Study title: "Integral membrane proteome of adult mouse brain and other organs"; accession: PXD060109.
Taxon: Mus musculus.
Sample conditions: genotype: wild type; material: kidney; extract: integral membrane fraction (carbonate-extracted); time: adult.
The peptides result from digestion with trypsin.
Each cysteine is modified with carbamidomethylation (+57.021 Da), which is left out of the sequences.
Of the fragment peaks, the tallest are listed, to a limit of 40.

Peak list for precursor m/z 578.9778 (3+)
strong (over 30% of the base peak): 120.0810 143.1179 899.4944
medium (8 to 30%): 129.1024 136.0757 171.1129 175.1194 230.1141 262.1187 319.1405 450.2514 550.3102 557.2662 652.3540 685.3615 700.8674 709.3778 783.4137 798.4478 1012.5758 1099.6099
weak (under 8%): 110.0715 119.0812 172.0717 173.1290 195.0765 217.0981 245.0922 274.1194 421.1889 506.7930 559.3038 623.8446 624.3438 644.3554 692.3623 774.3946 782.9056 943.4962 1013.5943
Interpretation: GIFNGFSITLKED[Dehydrated]GVR (0.60) / GIFNGFSITLKE[Dehydrated]DGVR (0.25)
Taxon: Mus musculus
Identified fragments, assuming the first:
| m/z | ion |
|---|---|
| 120.0810 | F immonium |
| 143.1179 | a2 |
| 899.4944 | y8 |
| 685.3615 | y6 |
| 1099.6099 | y10 |
| 652.3540 | y12 2+ |
| 798.4478 | y7 |
| 709.3778 | y13 2+ |
| 557.2662 | y5 |
| 550.3102 | y10 2+ |
| 171.1129 | b2 |
| 1012.5758 | y9 |
| 175.1194 | y1 |
| 319.1405 | int(FNG) |
| 700.8674 | y13-NH3 2+ |
| 262.1187 | int(FN) |
| 450.2514 | y8 2+ |
| 782.9056 | y14 2+ |
| 172.0717 | int(NG) |
| 774.3946 | y14-NH3 2+ |
| 624.3438 | y11 2+ M+1 |
| 623.8446 | y11 2+ |
| 506.7930 | y9 2+ |